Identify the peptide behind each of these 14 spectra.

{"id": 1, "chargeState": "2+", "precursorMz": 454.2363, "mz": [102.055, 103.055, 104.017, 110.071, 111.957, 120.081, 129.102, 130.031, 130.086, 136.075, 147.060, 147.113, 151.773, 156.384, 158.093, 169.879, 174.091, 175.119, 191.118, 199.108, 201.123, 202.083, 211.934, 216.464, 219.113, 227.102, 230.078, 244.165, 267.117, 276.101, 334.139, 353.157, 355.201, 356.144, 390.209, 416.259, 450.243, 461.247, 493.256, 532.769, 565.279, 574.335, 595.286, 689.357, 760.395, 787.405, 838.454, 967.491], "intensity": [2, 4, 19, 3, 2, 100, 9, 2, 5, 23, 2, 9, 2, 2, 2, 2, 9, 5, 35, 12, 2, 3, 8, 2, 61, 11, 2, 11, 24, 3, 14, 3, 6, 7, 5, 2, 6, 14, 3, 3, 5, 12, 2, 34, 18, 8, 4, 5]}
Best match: FADLAQSR [0.99]
Elemental formula: C39H62N12O13; Backbone bonds with an ion: 6 of 7; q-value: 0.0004; Protein's organism: Bacillus subtilis; Residues the ladder does not order: Q6-S7
Matched peaks:
ion	m/z
y1 +R	175.119
y3 +QS	390.209
y4 +A	461.247
y5 +L	574.335
y6 +D	689.357
y7 +A	760.395
b2 +FA	219.113
b3 +D	334.139
y1-NH3	158.093
a2	191.118
F immonium	120.081

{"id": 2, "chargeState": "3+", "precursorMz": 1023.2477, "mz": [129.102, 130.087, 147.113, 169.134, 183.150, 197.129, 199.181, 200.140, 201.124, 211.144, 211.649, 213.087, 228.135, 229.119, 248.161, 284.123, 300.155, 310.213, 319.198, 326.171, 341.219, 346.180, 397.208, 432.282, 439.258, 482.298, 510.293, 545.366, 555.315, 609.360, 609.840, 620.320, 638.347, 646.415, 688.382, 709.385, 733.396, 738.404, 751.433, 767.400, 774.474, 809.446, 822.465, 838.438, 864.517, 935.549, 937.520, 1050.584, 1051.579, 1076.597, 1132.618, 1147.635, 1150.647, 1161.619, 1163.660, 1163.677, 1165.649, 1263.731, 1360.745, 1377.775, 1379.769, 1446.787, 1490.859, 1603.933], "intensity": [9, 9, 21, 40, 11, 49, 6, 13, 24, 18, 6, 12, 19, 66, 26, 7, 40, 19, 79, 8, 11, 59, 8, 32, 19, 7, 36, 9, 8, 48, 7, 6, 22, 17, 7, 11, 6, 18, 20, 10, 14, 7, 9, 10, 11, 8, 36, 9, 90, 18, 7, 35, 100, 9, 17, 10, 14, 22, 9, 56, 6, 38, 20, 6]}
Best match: VEAPLVEAQLIETALLNIVNYQTLIATK [0.99]
Elemental formula: C140H235N33O43; Backbone bonds with an ion: 22 of 27; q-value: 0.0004; Protein's organism: Bacillus subtilis; Residues the ladder does not order: V1-E2, Q9-L10, E12-A14, N20-Y21
Matched peaks:
ion	m/z
y1 +K	147.113
y2 +T	248.161
y3 +A	319.198
y4 +I	432.282
y5 +L	545.366
y6 +T	646.415
y7 +Q	774.474
y9 +NY	1051.579
y10 +V	1150.647
y11 +I	1263.731
y12 +N	1377.775
y13 +L	1490.859
y14 +L	1603.933
b2 +VE	229.119
b3 +A	300.155
b4 +P	397.208
b5 +L	510.293
b6 +V	609.360
b7 +E	738.404
b8 +A	809.446
b10 +QL	1050.584
b11 +I	1163.660
y1-H2O	129.102
y1-NH3	130.087
y12-NH3	1360.745
b14-H2O	1446.787
a2	201.124
a5	482.298
internal PL-CO	183.150
internal LN-CO	200.140
internal PL	211.144
internal LN	228.135
internal PLV	310.213
internal LLN	341.219
internal PLVE	439.258
internal PLVEAQ	638.347

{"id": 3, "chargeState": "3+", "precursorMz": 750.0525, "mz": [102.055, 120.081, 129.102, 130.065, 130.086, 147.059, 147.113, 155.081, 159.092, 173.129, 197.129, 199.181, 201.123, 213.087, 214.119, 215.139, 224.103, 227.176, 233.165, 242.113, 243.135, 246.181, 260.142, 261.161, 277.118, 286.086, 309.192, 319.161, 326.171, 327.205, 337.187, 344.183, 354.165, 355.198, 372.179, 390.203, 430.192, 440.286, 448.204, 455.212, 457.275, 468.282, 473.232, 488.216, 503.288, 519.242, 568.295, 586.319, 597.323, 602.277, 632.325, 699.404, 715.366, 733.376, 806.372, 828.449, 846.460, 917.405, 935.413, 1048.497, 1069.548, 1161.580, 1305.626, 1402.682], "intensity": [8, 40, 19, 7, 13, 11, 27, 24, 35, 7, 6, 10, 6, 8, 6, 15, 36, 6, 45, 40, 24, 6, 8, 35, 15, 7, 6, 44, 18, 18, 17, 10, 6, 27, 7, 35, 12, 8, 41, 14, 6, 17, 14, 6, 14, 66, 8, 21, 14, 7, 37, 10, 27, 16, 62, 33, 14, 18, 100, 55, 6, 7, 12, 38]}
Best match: LFELETIPGSLIEC[+71.0371]IAEGDK [0.90]
Protein's organism: Bacillus subtilis
Matched peaks:
ion	m/z
y1 +K	147.113
y3 +GD	319.161
y4 +E	448.204
y5 +A	519.242
y7 +C[+71.0371]I	806.372
y8 +E	935.413
y9 +I	1048.497
y10 +L	1161.580
y12 +GS	1305.626
y13 +P	1402.682
b2 +LF	261.161
b3 +E	390.203
b4 +L	503.288
b5 +E	632.325
b6 +T	733.376
b7 +I	846.460
y1-H2O	129.102
y1-NH3	130.086
y4-H2O	430.192
y8-H2O	917.405
b6-H2O	715.366
b7-H2O	828.449
b10-H2O	1069.548
a2	233.165
internal PG	155.081
internal SL-CO	173.129
internal TI-H2O	197.129
internal LI-CO	199.181
internal SL	201.123
internal TI	215.139
internal PGS-H2O	224.103
internal LI	227.176
internal PGS	242.113
internal EL	243.135
internal FE	277.118
internal LET-H2O	326.171
internal LET	344.183
internal ELE-H2O	354.165
internal IPGS	355.198
internal ELE	372.179
internal PGSLI	468.282
internal EC[+71.0371]IA	488.216
internal PGSLIE	597.323
E immonium	102.055
F immonium	120.081

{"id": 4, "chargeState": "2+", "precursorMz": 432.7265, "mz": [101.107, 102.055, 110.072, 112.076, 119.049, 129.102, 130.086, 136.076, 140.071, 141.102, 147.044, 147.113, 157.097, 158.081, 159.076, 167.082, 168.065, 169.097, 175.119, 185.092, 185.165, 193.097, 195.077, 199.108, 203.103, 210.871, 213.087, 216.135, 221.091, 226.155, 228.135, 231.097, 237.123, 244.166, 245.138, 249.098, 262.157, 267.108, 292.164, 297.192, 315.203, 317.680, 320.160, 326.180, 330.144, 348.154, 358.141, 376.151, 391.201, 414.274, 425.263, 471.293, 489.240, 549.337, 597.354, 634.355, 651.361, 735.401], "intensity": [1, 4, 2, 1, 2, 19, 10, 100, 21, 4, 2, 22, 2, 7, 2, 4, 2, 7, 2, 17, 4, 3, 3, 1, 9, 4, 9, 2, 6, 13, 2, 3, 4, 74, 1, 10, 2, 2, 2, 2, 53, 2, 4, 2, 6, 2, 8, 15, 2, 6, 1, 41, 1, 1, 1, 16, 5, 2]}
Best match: ETYGVAPK [0.99]
Elemental formula: C39H61N9O13; Backbone bonds with an ion: 7 of 7; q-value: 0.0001; Protein's organism: Bacillus subtilis; Residues the ladder does not order: none
Matched peaks:
ion	m/z
y1 +K	147.113
y2 +P	244.166
y3 +A	315.203
y4 +V	414.274
y5 +G	471.293
y6 +Y	634.355
y6(2+)	317.680
y7 +T	735.401
b2 +ET	231.097
y1-H2O	129.102
y1-NH3	130.086
y2-H2O	226.155
y3-H2O	297.192
b2-H2O	213.087
b3-H2O	376.151
a1	102.055
a2	203.103
internal AP-CO	141.102
internal GV	157.097
internal AP	169.097
internal YG-CO	193.097
internal YG	221.091
internal GVA	228.135
internal YGV	320.160
internal YGVA	391.201
K immonium	101.107
Y immonium	136.076

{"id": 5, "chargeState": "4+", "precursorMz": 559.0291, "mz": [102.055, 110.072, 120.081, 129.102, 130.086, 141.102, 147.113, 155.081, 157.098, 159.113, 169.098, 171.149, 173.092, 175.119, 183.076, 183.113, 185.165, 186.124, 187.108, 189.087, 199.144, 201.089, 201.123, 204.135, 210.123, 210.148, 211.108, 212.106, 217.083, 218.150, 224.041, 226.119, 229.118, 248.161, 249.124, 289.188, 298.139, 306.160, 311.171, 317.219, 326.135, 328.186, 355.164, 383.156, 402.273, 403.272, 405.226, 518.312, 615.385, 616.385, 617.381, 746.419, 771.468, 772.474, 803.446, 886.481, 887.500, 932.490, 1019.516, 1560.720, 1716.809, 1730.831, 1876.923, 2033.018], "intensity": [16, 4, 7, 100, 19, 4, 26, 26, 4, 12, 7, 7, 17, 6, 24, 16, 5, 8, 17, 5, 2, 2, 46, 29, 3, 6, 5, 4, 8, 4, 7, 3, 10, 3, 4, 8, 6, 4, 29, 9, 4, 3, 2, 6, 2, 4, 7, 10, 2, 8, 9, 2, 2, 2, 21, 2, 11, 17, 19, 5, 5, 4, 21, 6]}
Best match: EAGVSEDTRVRDLTEEELGK [0.90]
Elemental formula: C91H153N27O38; Backbone bonds with an ion: 5 of 19; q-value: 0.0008; Protein's organism: Bacillus subtilis; Residues the ladder does not order: E1-A2, G3-V4, S5-E17
Matched peaks:
ion	m/z
y1 +K	147.113
y2 +G	204.135
y3 +L	317.219
y3(2+)	159.113
y16	1876.923
y18 +GV	2033.018
b2 +EA	201.089
y1-H2O	129.102
y1-NH3	130.086
y2-H2O	186.124
y2-NH3	187.108
b2-H2O	183.076
a1	102.055
a2	173.092

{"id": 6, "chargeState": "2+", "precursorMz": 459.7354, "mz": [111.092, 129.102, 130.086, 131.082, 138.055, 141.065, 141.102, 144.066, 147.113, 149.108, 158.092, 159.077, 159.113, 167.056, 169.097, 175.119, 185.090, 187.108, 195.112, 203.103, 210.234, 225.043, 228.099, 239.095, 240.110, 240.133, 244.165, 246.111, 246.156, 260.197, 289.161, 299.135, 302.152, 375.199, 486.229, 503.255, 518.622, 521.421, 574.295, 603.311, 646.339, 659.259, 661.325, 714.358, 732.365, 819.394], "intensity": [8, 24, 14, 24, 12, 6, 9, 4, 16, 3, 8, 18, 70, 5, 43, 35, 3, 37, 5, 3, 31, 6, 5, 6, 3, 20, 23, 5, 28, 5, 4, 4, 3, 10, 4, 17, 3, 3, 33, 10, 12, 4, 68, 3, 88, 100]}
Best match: VSASAQEAR [0.99]
Elemental formula: C36H63N13O15; Backbone bonds with an ion: 8 of 8; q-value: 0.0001; Protein's organism: Bacillus subtilis; Residues the ladder does not order: none
Matched peaks:
ion	m/z
y1 +R	175.119
y2 +A	246.156
y3 +E	375.199
y4 +Q	503.255
y5 +A	574.295
y6 +S	661.325
y7 +A	732.365
y8 +S	819.394
b2 +VS	187.108
y1-NH3	158.092
y4-NH3	486.229
y7-H2O	714.358
b2-H2O	169.097
b3-H2O	240.133
a2	159.113
internal SA-CO	131.082
internal SA-H2O	141.065
internal SA	159.077
internal SAS-H2O	228.099
internal SAS	246.111

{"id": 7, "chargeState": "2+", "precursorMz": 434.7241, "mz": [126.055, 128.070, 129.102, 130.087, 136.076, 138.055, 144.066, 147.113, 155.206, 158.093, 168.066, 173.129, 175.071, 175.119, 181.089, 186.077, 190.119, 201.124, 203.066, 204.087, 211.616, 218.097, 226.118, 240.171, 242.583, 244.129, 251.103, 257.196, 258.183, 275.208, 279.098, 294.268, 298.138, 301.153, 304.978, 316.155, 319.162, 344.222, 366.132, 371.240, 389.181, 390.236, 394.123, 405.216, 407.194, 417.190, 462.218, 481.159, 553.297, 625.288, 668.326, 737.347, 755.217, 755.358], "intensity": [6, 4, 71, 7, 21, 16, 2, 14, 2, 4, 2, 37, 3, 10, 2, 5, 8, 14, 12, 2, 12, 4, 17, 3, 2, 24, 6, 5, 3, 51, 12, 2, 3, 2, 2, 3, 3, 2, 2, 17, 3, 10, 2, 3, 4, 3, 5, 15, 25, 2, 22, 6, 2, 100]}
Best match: ISDYDKK [0.99]
Elemental formula: C38H61N9O14; Backbone bonds with an ion: 6 of 6; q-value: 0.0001; Protein's organism: Bacillus subtilis; Residues the ladder does not order: none
Matched peaks:
ion	m/z
y1 +K	147.113
y2 +K	275.208
y3 +D	390.236
y4 +Y	553.297
y5 +D	668.326
y6 +S	755.358
b2 +IS	201.124
y1-H2O	129.102
y1-NH3	130.087
y2-H2O	257.196
y2-NH3	258.183
y6-H2O	737.347
b3-H2O	298.138
a2	173.129
internal SD-CO	175.071
internal SD	203.066
internal DK	244.129
internal DY-CO	251.103
internal DY	279.098
internal SDY	366.132
internal DYD	394.123
internal YDK	407.194
internal SDYD	481.159
Y immonium	136.076

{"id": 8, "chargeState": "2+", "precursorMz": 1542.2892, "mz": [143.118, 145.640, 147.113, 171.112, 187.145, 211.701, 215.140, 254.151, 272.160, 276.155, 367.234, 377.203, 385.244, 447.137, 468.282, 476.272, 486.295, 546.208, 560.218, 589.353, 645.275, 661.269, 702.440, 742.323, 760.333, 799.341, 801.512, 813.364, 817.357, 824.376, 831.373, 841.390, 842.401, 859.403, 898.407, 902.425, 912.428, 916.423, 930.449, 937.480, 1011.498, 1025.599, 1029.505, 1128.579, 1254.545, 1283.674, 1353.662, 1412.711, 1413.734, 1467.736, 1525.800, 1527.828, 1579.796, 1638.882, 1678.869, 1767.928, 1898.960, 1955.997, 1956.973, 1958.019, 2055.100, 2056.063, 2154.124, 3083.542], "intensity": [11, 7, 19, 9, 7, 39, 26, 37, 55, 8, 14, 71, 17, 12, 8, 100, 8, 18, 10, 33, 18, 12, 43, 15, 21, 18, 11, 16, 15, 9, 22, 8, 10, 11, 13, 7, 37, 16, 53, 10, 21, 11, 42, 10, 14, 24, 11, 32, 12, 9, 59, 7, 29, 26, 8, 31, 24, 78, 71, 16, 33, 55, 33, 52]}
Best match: GITLTDDDVVVGMEILEEESHVLIVTEK [0.99]
Elemental formula: C134H223N31O49S; Backbone bonds with an ion: 22 of 27; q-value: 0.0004; Protein's organism: Bacillus subtilis; Residues the ladder does not order: G1-I2, S20-H21
Matched peaks:
ion	m/z
y1 +K	147.113
y2 +E	276.155
y3 +T	377.203
y4 +V	476.272
y5 +I	589.353
y6 +L	702.440
y7 +V	801.512
y9 +SH	1025.599
y11 +EE	1283.674
y12 +E	1412.711
y13 +L	1525.800
y14 +I	1638.882
y15 +E	1767.928
y16 +M	1898.960
y17 +G	1955.997
y18 +V	2055.100
y19 +V	2154.124
b2 +GI	171.112
b3 +T	272.160
b4 +L	385.244
b5 +T	486.295
b8 +DDD	831.373
b9 +V	930.449
b10 +V	1029.505
b11 +V	1128.579
b3-H2O	254.151
b4-H2O	367.234
b5-H2O	468.282
b8-H2O	813.364
b9-H2O	912.428
b10-H2O	1011.498
a2	143.118
internal IT-CO	187.145
internal IT	215.140
internal TDDD	447.137

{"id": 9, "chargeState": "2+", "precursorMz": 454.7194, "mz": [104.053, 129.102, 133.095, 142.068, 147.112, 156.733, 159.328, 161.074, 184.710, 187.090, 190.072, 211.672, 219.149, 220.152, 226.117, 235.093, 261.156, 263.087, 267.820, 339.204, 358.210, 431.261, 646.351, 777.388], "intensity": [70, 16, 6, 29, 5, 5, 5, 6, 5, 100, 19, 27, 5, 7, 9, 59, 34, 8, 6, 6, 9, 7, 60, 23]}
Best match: MMGSAGLNK [0.99]
Elemental formula: C36H65N11O12S2; Backbone bonds with an ion: 5 of 8; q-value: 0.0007; Protein's organism: Bacillus subtilis; Residues the ladder does not order: G3-A5, G6-L7
Matched peaks:
ion	m/z
y1 +K	147.112
y2 +N	261.156
y4 +GL	431.261
y7 +GSA	646.351
y8 +M	777.388
b2 +MM	263.087
y1-H2O	129.102
a2	235.093
M immonium	104.053

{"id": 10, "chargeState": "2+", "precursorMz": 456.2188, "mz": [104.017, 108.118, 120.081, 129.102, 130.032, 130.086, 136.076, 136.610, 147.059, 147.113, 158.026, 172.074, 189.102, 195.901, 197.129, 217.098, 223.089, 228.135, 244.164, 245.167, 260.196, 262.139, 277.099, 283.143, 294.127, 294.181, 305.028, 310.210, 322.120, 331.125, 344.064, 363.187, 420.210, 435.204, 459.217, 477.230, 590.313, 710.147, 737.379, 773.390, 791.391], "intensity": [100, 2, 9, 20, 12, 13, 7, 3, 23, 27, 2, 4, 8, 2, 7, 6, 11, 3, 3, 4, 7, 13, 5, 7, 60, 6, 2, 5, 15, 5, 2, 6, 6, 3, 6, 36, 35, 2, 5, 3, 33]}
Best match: C[+71.0371]FIGGTDK [0.90]
Protein's organism: Bacillus subtilis
Matched peaks:
ion	m/z
y1 +K	147.113
y2 +D	262.139
y3 +T	363.187
y4 +G	420.210
y5 +G	477.230
y6 +I	590.313
y7 +F	737.379
b2 +C[+71.0371]F	322.120
b3 +I	435.204
y1-H2O	129.102
y1-NH3	130.086
y5-H2O	459.217
a1	147.059
a2	294.127
internal IGG	228.135
internal GGTD	331.125
F immonium	120.081

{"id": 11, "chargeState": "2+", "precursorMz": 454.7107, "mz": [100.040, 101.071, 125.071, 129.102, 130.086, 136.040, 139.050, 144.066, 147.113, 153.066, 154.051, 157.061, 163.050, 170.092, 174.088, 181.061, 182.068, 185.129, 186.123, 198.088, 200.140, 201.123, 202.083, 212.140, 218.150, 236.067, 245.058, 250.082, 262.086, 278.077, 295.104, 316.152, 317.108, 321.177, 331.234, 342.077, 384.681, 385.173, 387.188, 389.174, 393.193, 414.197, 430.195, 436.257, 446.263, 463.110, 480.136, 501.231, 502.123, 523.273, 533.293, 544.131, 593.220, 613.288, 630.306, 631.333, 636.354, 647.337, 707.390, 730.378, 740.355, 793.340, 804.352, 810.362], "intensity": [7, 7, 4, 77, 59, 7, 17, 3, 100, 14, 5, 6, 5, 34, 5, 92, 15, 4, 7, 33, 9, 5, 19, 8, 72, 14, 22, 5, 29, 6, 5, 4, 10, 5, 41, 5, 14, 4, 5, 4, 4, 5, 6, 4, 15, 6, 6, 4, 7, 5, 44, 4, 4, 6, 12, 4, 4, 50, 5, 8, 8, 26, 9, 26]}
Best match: NM[Oxidation]NSDLAK [0.99]
Elemental formula: C35H61N11O15S; Backbone bonds with an ion: 6 of 7; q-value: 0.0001; Protein's organism: Bacillus subtilis; Residues the ladder does not order: N1-M2
Matched peaks:
ion	m/z
y1 +K	147.113
y2 +A	218.150
y3 +L	331.234
y4 +D	446.263
y5 +S	533.293
y6 +N	647.337
b2 +NM[Oxidation]	262.086
y1-H2O	129.102
y1-NH3	130.086
y2-H2O	200.140
y2-NH3	201.123
y6-NH3	630.306
y7-CH4SO	730.378
y7-NH3(2+)	389.174
b2-CH4SO	198.088
b2-NH3	245.058
internal NS-CO	174.088
internal LA	185.129
internal NS	202.083
internal SDL	316.152
internal NSD	317.108
internal SDLA	387.188
internal NSDL	430.195

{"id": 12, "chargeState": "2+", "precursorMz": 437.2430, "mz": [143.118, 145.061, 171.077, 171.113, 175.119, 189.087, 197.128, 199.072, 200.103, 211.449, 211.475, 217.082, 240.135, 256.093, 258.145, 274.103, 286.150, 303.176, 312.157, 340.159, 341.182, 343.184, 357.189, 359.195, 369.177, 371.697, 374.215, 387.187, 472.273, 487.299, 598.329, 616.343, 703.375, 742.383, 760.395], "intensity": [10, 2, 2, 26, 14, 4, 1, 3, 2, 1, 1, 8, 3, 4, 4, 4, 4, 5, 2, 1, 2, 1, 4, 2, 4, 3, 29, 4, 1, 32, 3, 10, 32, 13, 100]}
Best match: IGSEIAQR [0.99]
Elemental formula: C36H64N12O13; Backbone bonds with an ion: 7 of 7; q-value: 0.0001; Protein's organism: Bacillus subtilis; Residues the ladder does not order: none
Matched peaks:
ion	m/z
y1 +R	175.119
y2 +Q	303.176
y3 +A	374.215
y4 +I	487.299
y5 +E	616.343
y6 +S	703.375
y7 +G	760.395
b2 +IG	171.113
b3 +S	258.145
b4 +E	387.187
y2-NH3	286.150
y3-NH3	357.189
y5-H2O	598.329
y6-H2O(2+)	343.184
y7-H2O	742.383
y7-H2O(2+)	371.697
b3-H2O	240.135
b4-H2O	369.177
a2	143.118
a4	359.195
internal GS	145.061
internal SE-CO	189.087
internal SE-H2O	199.072
internal AQ	200.103
internal SE	217.082
internal GSE-H2O	256.093
internal GSE	274.103

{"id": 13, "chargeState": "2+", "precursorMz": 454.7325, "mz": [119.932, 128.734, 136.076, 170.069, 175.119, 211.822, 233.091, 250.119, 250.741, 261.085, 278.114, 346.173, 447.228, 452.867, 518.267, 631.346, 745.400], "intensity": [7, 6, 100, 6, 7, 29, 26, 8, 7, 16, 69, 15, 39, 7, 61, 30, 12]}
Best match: YNIASGGAR [0.99]
Elemental formula: C38H61N13O13; Backbone bonds with an ion: 5 of 8; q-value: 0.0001; Protein's organism: Bacillus subtilis; Residues the ladder does not order: S5-A8
Matched peaks:
ion	m/z
y1 +R	175.119
y5	447.228
y6 +A	518.267
y7 +I	631.346
y8 +N	745.400
b2 +YN	278.114
b2-NH3	261.085
a2	250.119
Y immonium	136.076

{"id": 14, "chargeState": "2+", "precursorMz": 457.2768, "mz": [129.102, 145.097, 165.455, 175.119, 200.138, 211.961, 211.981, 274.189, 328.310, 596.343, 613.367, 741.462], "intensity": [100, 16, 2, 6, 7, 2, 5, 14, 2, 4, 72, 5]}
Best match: KATVEPLR [0.90]
Elemental formula: C40H72N12O12; Backbone bonds with an ion: 3 of 7; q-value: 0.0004; Protein's organism: Bacillus subtilis; Residues the ladder does not order: K1-A2, V4-L7
Matched peaks:
ion	m/z
y1 +R	175.119
y5	613.367
b2 +KA	200.138
y5-NH3	596.343

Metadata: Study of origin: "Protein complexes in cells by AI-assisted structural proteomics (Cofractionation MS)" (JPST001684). Sampled organism(s): Bacillus subtilis subsp. subtilis str. 168. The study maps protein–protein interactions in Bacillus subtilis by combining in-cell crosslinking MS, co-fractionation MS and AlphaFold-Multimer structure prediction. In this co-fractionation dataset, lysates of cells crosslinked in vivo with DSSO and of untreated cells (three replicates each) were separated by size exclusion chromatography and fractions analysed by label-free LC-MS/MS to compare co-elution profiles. Proteolytic enzyme: trypsin. MS used: Q Exactive.